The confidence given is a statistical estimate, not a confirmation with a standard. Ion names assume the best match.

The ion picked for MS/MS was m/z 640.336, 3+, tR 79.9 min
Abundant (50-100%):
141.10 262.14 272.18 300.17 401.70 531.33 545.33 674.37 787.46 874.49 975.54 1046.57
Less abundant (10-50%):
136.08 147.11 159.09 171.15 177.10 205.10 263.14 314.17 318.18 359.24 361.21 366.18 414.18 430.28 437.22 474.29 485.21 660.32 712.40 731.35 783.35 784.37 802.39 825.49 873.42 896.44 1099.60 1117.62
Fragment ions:
  147.11 y1
  262.14 y2
  361.21 y3
  474.29 y4
  545.33 y5
  674.37 y6
  787.46 y7
  874.49 y8
  975.54 y9
  1046.57 y10
  300.17 b2
  660.32 b6
  731.35 b7
  802.39 b8
  873.42 b9
  1099.60 y11-H2O
  784.37 b8-H2O
  272.18 a2
  314.17 internal LEA
  159.09 immonium W
Interpretation: IWAGTMAAAATSLEALVDK - 0.99
PTMs: none
Bond coverage: 14 of 18
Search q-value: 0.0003
Protein's organism: Psylliodes chrysocephalus

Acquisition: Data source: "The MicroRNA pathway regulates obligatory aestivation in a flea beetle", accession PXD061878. The biological source of the sample is Psylliodes chrysocephalus. Recorded for this sample: material: whole body, adult females (pool of 4). Enzyme: trypsin. The instrument was Q Exactive, and the fragmentation method was HCD.